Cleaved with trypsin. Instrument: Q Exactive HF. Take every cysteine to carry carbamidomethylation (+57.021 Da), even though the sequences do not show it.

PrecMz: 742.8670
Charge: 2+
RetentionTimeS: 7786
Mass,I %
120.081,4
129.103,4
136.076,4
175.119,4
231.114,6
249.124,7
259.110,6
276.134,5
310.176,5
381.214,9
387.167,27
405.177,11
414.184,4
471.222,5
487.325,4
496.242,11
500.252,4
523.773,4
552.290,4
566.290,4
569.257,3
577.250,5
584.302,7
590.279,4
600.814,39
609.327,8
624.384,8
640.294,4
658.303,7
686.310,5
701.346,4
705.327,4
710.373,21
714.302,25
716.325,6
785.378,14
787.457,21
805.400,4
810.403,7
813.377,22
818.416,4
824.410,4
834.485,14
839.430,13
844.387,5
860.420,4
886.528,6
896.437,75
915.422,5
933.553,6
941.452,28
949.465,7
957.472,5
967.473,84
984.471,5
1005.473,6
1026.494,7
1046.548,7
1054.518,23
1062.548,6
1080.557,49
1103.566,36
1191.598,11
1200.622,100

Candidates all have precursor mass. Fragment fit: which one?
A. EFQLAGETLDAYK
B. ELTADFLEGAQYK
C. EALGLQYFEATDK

EFQLAGETLDAYK, choice A. Matching the b and y ions to the spectrum gives 9 for A, 2 for B and 0 for C.

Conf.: very high, 99%
Ions assigned: 967.473 = y9, 896.437 = y8, 1080.557 = y10, 387.167 = b3-18, 710.373 = y6, 496.242 = y4, 405.177 = b3, 1191.598 = y11-17, 381.214 = y3, 609.327 = y5, 949.465 = y9-18, 249.124 = a2, 1062.548 = y10-18, 259.110 = b2-18, 310.176 = y2, 276.134 = int. FQ, 120.081 = imm. F, 136.076 = imm. Y, 129.103 = y1-18, 500.252 = b4-18